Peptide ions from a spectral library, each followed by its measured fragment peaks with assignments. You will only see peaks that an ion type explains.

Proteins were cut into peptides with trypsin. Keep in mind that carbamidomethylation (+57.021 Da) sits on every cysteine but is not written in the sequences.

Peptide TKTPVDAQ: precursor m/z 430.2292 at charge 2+
70.066 / 1551 <P immonium>
72.081 / 1644 <V immonium>
74.061 / 1121 <a1>
84.045 / 1684 <Q-NH3 immonium>
84.081 / 2464 <K-NH3 immonium>
88.040 / 287 <D immonium>
101.071 / 1137 <Q immonium>
130.050 / 3657 <y1-NH3>
147.076 / 9999 <y1>
159.076 / 449 <int(DA-CO)>
169.133 / 489 <int(PV-CO)>
187.071 / 687 <int(DA)>
197.128 / 639 <int(PV)>
199.107 / 687 <int(TP)>
201.087 / 1206 <y2-NH3>
212.139 / 833 <b2-H2O>
218.113 / 2394 <y2>
230.150 / 3381 <b2>
298.176 / 602 <int(TPV)>
312.155 / 1011 <int(PVD)>
321.675 / 582 <b6^2>
331.197 / 1545 <b3>
333.139 / 514 <y3>
383.191 / 580 <int(PVDA)>
413.201 / 1140 <int(TPVD)>
509.304 / 273 <b5-H2O>
529.259 / 602 <y5>
630.307 / 525 <y6>
642.340 / 502 <b6>
695.373 / 255 <b7-H2O>
How sure: secure

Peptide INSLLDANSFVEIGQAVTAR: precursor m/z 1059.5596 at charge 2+
173.129 / 920 <int(SL-CO)>
175.119 / 2908 <y1>
183.113 / 772 <int(SL-H2O)>
201.124 / 2205 <int(SL)>
202.083 / 961 <int(NS)>
228.134 / 3039 <b2>
229.119 / 944 <int(LD)>
246.156 / 955 <y2>
287.173 / 798 <a3>
297.155 / 4007 <b3-H2O>
315.166 / 6813 <b3>
347.203 / 3614 <y3>
400.257 / 809 <a4>
410.238 / 2832 <b4-H2O>
411.225 / 1442 <b4-NH3>
428.251 / 3005 <b4>
429.241 / 1066 <y4-NH3>
446.272 / 1618 <y4>
517.308 / 1886 <y5>
645.369 / 1134 <y6>
656.366 / 797 <b6>
702.391 / 9500 <y7>
710.375 / 882 <b7-NH3>
815.478 / 5160 <y8>
911.455 / 770 <b9-NH3>
928.475 / 1009 <b9>
944.517 / 7663 <y9>
1043.586 / 6188 <y10>
1050.564 / 1262 <precursor-H2O^2>
1190.654 / 5385 <y11>
1277.689 / 6745 <y12>
1286.628 / 872 <b12-NH3>
1374.710 / 1114 <y13-NH3>
1391.730 / 7800 <y13>
1445.752 / 968 <y14-NH3>
1462.765 / 4719 <y14>
1560.767 / 1817 <y15-NH3>
1577.795 / 9999 <y15>
1673.856 / 895 <y16-NH3>
1690.877 / 4503 <y16>
How sure: secure